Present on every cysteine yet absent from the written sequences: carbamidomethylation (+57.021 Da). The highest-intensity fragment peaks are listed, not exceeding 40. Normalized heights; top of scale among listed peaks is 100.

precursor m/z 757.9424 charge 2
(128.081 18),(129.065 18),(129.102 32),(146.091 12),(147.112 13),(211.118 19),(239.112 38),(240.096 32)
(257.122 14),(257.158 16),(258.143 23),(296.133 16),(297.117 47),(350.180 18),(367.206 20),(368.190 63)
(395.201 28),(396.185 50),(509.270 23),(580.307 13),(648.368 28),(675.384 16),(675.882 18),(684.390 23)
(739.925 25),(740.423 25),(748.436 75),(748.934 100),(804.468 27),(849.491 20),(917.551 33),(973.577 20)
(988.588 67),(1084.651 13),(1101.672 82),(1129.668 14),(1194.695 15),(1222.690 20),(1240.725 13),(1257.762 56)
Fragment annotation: 147.112: y1 | 648.368: y5 | 804.468: y6 | 917.551: y7 | 988.588: y8 | 1101.672: y9 | 1257.762: y11 | 257.122: b2 | 684.390: b12²⁺ | 129.102: y1-H2O | 257.158: y2-H2O | 258.143: y2-NH3 | 1084.651: y9-NH3 | 1240.725: y11-NH3 | 239.112: b2-H2O | 240.096: b2-NH3 | 296.133: b3-H2O | 297.117: b3-NH3 | 395.201: b4-H2O | 396.185: b4-NH3 | 509.270: b5-NH3 | 580.307: b6-NH3 | 849.491: b8-NH3 | 1222.690: b11-NH3 | 675.384: b12-H2O²⁺ | 675.882: b12-NH3²⁺ | 748.436: parent-H2O²⁺ | 748.934: parent-NH3²⁺
Proposed peptides:
#1 QQGVLALRPYLQK at M+1 | high, 90%
PTMs: none
Elemental formula: C69H116N20O18
Matched intensity: 78%
Bonds covered: 7 of 12
Protein: Methionine--tRNA ligase, cytoplasmic (MARS1, P56192)
Location: 192-204
Precursor neutral mass: 1513.870 Da (M+1 peak)

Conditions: Species of origin: Homo sapiens. Protein digestion was performed with trypsin. The technique used to fragment the peptides was HCD.